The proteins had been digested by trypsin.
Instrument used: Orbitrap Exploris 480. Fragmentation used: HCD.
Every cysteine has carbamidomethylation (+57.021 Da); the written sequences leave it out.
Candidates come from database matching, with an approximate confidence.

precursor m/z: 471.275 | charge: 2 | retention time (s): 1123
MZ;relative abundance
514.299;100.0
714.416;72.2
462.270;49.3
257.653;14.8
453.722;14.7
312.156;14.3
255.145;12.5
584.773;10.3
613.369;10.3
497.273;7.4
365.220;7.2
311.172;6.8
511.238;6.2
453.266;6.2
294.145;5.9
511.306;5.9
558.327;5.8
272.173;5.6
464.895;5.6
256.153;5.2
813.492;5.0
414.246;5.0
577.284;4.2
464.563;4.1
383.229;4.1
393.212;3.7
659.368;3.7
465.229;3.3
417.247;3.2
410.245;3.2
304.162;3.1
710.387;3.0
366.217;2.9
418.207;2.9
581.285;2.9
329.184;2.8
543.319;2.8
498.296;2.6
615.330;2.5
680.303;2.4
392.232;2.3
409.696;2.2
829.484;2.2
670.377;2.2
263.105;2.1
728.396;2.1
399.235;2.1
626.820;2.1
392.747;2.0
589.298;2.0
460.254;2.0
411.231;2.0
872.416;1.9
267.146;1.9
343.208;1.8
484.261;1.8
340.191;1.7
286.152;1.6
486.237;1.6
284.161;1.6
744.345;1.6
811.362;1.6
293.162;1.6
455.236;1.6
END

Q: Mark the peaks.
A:
- y2+, 304.162
- y3+, 417.247
- y4+, 514.299
- y4++, 257.653
- y5+, 613.369
- y6+, 714.416
- y7+, 813.492
- b3+, 329.184
- y2-H2O+, 286.152
- y3-H2O+, 399.235
- y4-NH3+, 497.273
- b3-H2O+, 311.172
- b3-NH3+, 312.156
- precursor-H2O++, 462.270

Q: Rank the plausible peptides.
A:
#1 QVTVPLER, 99%